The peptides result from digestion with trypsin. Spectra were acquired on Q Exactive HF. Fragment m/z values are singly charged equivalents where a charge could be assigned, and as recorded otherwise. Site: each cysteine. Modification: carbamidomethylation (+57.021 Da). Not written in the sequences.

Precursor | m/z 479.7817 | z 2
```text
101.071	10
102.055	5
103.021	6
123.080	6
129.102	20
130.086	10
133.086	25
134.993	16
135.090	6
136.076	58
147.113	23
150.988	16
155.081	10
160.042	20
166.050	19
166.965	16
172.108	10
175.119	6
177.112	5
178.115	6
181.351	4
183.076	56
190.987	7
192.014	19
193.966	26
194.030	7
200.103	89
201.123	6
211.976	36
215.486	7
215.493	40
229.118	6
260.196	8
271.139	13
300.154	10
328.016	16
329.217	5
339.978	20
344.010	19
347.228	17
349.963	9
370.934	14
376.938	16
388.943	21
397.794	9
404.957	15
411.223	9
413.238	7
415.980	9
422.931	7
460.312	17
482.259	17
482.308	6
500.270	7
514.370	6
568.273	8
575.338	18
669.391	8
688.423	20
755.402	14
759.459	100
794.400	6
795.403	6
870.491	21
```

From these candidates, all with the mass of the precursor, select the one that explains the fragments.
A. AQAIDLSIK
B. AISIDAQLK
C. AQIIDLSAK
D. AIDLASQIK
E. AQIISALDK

Answer A: AQAIDLSIK.

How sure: 99%
Assigned peaks:
ion	m/z
y7	759.46
b2	200.10
b2-NH3	183.08
y1	147.11
y8-NH3	870.49
y6	688.42
y1-H2O	129.10
y5	575.34
y4	460.31
y3	347.23
b3	271.14
internal AID	300.15
imm(Q)	101.07
y1-NH3	130.09
a2	172.11
y2	260.20
internal AIDL	413.24
y3-H2O	329.22